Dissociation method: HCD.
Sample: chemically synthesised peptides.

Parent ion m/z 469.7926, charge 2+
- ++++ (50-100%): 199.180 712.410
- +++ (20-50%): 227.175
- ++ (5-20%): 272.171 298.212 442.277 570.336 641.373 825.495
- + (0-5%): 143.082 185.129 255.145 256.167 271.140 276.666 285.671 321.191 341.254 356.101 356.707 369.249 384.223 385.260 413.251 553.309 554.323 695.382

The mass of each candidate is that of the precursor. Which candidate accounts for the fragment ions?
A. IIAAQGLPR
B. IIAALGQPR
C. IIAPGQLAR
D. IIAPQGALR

A; IIAAQGLPR. Matched b and y ions by option: 14 for A, 12 for B, 8 for C and 8 for D.

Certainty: high, 99%
Fragment assignments:
143.082,internal-AA
185.129,internal-IA
199.180,a2
227.175,b2
255.145,y2-NH3
256.167,internal-IAA
271.140,internal-AAQ
272.171,y2
285.671,y5++
298.212,b3
321.191,y6++
341.254,a4
356.707,y7++
369.249,b4
384.223,internal-IAAQ
385.260,y3
413.251,y8++
442.277,y4
553.309,y5-NH3
570.336,y5
641.373,y6
695.382,y7-NH3
712.410,y7
825.495,y8